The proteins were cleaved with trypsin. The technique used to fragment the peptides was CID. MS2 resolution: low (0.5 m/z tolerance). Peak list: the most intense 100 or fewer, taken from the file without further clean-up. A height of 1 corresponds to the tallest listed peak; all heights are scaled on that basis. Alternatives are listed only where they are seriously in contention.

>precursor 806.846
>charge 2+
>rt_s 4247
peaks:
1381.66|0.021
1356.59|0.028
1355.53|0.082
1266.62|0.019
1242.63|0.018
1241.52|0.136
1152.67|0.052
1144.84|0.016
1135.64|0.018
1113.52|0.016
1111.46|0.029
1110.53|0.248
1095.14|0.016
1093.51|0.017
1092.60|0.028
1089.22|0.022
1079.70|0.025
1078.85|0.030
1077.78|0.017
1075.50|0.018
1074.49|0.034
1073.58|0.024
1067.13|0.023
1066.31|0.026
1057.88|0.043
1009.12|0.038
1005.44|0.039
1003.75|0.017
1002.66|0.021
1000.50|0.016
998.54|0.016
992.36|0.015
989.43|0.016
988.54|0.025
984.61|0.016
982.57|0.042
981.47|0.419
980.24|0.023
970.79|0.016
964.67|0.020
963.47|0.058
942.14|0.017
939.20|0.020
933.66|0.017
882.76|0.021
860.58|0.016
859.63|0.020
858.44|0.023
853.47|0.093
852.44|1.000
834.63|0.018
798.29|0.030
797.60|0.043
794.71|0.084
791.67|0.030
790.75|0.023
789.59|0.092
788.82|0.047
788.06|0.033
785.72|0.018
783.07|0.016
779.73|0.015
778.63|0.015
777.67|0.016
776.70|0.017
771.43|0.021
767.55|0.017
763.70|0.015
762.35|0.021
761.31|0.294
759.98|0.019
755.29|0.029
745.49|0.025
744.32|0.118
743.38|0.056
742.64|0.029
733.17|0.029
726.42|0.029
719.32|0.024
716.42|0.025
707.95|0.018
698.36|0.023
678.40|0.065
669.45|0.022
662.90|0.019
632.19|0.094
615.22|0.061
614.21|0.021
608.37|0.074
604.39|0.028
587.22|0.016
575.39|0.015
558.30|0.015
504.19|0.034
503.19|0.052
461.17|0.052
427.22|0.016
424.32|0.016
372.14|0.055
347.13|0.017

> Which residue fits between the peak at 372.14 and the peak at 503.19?
Gap 131.05: methionine (M), residue mass 131.04.

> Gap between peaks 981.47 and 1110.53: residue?
A residue mass of 129.04, that of glutamate (E), matches the observed gap of 129.06.

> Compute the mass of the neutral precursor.
A neutral mass of 1611.677 Da follows from (m/z − 1.00728) × 2.

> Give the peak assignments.
b3 (372.14), y4 (461.17), b4 (503.19), y5 (608.37), b5-H2O (614.21), b5-NH3 (615.22), b5 (632.19), y11^2 (678.40), b6-H2O (743.38), b6-NH3 (744.32), b6-NH3+i (745.49), y6 (755.29), b6 (761.31), b6+i (762.35), y12^2 (771.43), y7 (852.44), y7+i (853.47), b7 (858.44), y8-H2O (963.47), y8 (981.47), y8+i (982.57), b8 (1005.44), y9 (1110.53), y9+i (1111.46), y10 (1241.52), y10+i (1242.63), y11 (1355.53), y11+i (1356.59), b11 (1381.66)

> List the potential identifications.
AWNMEEPFFNDGR [99%]

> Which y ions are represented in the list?
y4, y5, y6, y7, y8, y9, y10, y11 and y12.

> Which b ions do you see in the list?
b3, b4, b5, b6, b7, b8 and b11.

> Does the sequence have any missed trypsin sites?
Count: 0.

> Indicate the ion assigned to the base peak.
mz=852.44; ion=y7; description=the last 7 residues (PFFNDGR), charge 1+